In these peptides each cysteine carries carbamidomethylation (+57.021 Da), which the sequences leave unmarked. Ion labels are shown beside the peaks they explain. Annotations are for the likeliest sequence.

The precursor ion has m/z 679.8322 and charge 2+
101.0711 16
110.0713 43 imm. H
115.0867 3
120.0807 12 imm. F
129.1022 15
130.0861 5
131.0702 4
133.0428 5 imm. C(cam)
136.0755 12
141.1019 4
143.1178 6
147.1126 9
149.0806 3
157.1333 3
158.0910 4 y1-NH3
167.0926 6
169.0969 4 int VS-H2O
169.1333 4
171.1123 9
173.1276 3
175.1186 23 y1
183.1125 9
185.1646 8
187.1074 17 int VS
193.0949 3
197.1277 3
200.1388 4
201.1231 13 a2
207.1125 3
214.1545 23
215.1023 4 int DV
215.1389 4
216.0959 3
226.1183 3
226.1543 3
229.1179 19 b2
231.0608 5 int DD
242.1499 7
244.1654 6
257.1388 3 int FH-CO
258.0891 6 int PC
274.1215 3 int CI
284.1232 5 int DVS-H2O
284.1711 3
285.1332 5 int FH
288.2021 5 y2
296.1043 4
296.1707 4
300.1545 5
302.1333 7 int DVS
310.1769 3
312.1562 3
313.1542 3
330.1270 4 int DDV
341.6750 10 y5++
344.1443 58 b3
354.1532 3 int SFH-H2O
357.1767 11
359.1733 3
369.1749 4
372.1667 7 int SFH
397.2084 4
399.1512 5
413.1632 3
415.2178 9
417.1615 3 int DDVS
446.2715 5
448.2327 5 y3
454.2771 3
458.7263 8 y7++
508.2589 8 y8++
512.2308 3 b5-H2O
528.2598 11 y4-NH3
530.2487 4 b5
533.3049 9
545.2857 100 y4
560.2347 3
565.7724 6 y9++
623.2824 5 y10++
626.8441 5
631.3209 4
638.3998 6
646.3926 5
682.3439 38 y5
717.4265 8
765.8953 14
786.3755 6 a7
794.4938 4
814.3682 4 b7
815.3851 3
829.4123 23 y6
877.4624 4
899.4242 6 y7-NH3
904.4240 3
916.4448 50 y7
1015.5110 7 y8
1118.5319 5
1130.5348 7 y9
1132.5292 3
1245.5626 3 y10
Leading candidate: LDDVSFHPCIR (prob. 0.99)
Mods: only the fixed ones; Formula: C59H91N17O18S; Precursor mass error: +3.7 ppm; Backbone bonds with an ion: 10 of 10; Source protein: AP-3 complex subunit mu-1 (AP3M1, Q9Y2T2); Protein's organism: Homo sapiens; Precursor neutral mass: 1357.650 Da

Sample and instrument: The sample is from Homo sapiens. Conditions of this sample: run type: fraction series; strain: MHCC97H; material: cells; health: hepatocellular carcinoma; method: Q Exactive, data-dependent LC-MS/MS. Fragmentation = HCD.